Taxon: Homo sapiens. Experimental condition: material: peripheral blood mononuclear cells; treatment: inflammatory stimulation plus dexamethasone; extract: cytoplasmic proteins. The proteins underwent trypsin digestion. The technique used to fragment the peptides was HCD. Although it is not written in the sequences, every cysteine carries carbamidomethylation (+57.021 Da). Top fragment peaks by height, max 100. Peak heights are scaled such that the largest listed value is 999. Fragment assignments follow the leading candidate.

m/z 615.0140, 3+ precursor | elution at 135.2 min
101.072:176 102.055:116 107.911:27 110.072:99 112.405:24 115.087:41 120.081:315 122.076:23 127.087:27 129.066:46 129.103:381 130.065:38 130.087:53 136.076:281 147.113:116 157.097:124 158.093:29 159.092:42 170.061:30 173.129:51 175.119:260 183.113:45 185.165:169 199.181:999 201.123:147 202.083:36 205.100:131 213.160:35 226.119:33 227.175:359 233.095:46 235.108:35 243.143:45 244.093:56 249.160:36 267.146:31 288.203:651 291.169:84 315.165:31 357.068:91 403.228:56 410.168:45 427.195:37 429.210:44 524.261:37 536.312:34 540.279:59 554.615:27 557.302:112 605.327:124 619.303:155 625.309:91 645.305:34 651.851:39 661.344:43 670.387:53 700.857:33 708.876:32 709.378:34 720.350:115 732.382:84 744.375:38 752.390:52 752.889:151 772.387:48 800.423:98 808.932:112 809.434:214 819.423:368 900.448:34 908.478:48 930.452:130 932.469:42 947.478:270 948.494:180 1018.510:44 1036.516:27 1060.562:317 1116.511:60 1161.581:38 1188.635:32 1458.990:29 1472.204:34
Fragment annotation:
- y_1 +R, 175.119
- y_2 +L, 288.203
- y_3 +D, 403.228
- y_5 +TD, 619.303
- y_6 +L, 732.382
- y_7 +S, 819.423
- y_8 +Q, 947.478
- y_9 +L, 1060.562
- y_11^2+ +NK, 651.851
- y_12^2+ +N, 708.876
- y_13^2+ +S, 752.390
- y_14^2+ +I, 808.932
- b_2 +LI, 227.175
- y_1-NH3, 158.093
- y_8-NH3, 930.452
- y_14-NH3^2+, 800.423
- a_2, 199.181
- internal IS-CO, 173.129
- internal IS-H2O, 183.113
- internal IS, 201.123
- internal SN, 202.083
- internal NK, 243.143
- internal ISN, 315.165
- internal ISNN, 429.210
- imm Q, 101.072
- y_12^2+ iso1, 709.378
- y_14^2+ iso1, 809.434
Interpretation: LIISNNKLQSLTDDLR 99%
PTMs: none
Molecular formula: C79H139N23O27
Calculated mass: 1842.0211 Da
Precursor error: -0.5 ppm
Protein: Leucine-rich repeat-containing protein 40 (LRRC40, Q9H9A6)
Protein positions: 87-102